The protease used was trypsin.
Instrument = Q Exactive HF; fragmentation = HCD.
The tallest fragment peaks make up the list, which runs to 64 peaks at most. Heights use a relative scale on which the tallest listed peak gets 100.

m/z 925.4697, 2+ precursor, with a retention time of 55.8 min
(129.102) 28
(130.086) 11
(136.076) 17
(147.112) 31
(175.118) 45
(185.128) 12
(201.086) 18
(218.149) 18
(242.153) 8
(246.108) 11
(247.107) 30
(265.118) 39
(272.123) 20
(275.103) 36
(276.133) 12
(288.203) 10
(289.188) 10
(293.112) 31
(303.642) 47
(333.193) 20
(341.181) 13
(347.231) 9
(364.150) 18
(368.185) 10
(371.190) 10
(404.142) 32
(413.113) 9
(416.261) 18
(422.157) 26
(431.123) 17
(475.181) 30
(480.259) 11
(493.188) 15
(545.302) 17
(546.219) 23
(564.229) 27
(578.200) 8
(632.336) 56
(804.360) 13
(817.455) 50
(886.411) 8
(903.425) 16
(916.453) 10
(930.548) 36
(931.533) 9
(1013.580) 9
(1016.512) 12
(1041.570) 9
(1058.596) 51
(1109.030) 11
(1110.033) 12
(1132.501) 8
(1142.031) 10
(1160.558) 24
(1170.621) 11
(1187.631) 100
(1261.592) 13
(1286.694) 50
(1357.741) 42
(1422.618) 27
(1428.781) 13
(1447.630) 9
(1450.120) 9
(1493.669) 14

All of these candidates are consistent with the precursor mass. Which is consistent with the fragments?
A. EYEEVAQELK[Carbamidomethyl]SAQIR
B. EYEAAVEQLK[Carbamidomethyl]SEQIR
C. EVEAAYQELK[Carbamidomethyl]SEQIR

Candidate B: EYEAAVEQLK[Carbamidomethyl]SEQIR. Matching b and y ions: 6 for A, 16 for B and 8 for C.

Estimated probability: 0.90
Matched peaks:
Y immonium: 136.076
y1: 175.118
int EA: 201.086
a2: 265.118
int EAA: 272.123
b2-18: 275.103
y2: 288.203
b2: 293.112
int YEA: 364.150
int EQL: 371.190
b3-18: 404.142
y3: 416.261
b3: 422.157
b4-18: 475.181
b4: 493.188
y4: 545.302
b5-18: 546.219
b5: 564.229
y5: 632.336
y6: 817.455
precursor-18^2: 916.453
y7: 930.548
y8-17: 1041.570
y8: 1058.596
y9-17: 1170.621
y9: 1187.631
y10: 1286.694
y11: 1357.741
y12: 1428.781